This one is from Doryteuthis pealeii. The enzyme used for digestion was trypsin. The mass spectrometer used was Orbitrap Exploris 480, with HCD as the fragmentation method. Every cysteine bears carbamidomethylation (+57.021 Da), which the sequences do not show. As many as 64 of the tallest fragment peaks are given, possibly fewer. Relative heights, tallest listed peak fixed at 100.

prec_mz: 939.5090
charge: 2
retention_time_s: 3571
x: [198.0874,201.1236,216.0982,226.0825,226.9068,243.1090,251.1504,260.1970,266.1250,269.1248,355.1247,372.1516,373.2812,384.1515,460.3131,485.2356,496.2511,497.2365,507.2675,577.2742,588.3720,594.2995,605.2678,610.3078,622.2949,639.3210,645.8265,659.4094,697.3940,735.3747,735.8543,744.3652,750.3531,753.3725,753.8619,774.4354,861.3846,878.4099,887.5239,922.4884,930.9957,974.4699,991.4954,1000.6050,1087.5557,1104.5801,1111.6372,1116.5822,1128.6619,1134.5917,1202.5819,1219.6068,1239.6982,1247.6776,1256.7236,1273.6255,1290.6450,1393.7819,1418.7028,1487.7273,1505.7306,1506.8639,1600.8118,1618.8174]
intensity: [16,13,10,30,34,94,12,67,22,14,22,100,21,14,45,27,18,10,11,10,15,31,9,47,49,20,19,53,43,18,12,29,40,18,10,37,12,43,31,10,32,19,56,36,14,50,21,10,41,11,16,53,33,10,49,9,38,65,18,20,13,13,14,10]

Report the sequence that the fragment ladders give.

The precursor's neutral mass is 1877.003 Da, given m/z 939.5090 and charge 2+.

y ladder from the C-terminus, baseline water + proton = 19.018:
y2 260.1970: +241.1792 = perhaps K + L/I (order unknown)
y3 373.2812: +113.0842 = L/I
y4 460.3131: +87.0319 = S
y5 588.3720: +128.0589 = Q
y6 659.4094: +71.0374 = A
y7 774.4354: +115.0260 = D
y8 887.5239: +113.0885 = L/I
y9 1000.6050: +113.0811 = L/I
y10 1128.6619: +128.0569 = Q
y11 1256.7236: +128.0617 = Q
y12 1393.7819: +137.0583 = H
y13 1506.8639: +113.0820 = L/I
Beyond the last y ion, up to the whole peptide (MH+): 371.15 = a gap of unknown composition

b-ion ladder, read starting at the N-terminus, from a single proton (1.007):
b2 243.1090: +242.1017 = perhaps N + Q (order unknown)
b3 372.1516: +129.0426 = E
b4 485.2356: +113.0840 = L/I
b5 622.2949: +137.0593 = H
b6 750.3531: +128.0582 = Q
b7 878.4099: +128.0568 = Q
b8 991.4954: +113.0855 = L/I
b9 1104.5801: +113.0847 = L/I
b10 1219.6068: +115.0267 = D
b11 1290.6450: +71.0382 = A
b12 1418.7028: +128.0578 = Q
b13 1505.7306: +87.0278 = S
b14 1618.8174: +113.0868 = L/I
Last b -> MH+ - H2O (whole peptide): 241.18 = perhaps K + L/I (order unknown)

Together the steps give <242.1017>ELHQQLLDAQSL<241.1792>, with each open stretch written as its mass. Any L could be I.

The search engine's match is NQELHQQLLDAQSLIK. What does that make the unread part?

NQ accounts for the 242.1017 gap (calc. 242.102).
IK accounts for the 241.1792 gap (calc. 241.179).
Whole peptide: calculated 1877.001 Da, measured 1877.003.

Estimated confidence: near certain, 99%
Annotated peaks: y2 at 260.1970, y3 at 373.2812, y4 at 460.3131, y5 at 588.3720, y6 at 659.4094, y7 at 774.4354, y8 at 887.5239, y9 at 1000.6050, y10 at 1128.6619, y11 at 1256.7236, y12 at 1393.7819, y12++ at 697.3940, y13 at 1506.8639, b2 at 243.1090, b3 at 372.1516, b4 at 485.2356, b5 at 622.2949, b6 at 750.3531, b7 at 878.4099, b8 at 991.4954, b8++ at 496.2511, b9 at 1104.5801, b10 at 1219.6068, b10++ at 610.3078, b11 at 1290.6450, b11++ at 645.8265, b12 at 1418.7028, b13 at 1505.7306, b13++ at 753.3725, b14 at 1618.8174, y10-NH3 at 1111.6372, y11-NH3 at 1239.6982, b2-NH3 at 226.0825, b3-NH3 at 355.1247, b5-NH3 at 605.2678, b7-NH3 at 861.3846, b8-NH3 at 974.4699, b9-NH3 at 1087.5557, b10-NH3 at 1202.5819, b11-NH3 at 1273.6255, b13-H2O at 1487.7273, b13-H2O++ at 744.3652, b14-H2O at 1600.8118, a5 at 594.2995, precursor-NH3++ at 930.9957, QS-H2O internal at 198.0874, SL internal at 201.1236, QS internal at 216.0982, LH internal at 251.1504, HQ internal at 266.1250, LHQQ internal at 507.2675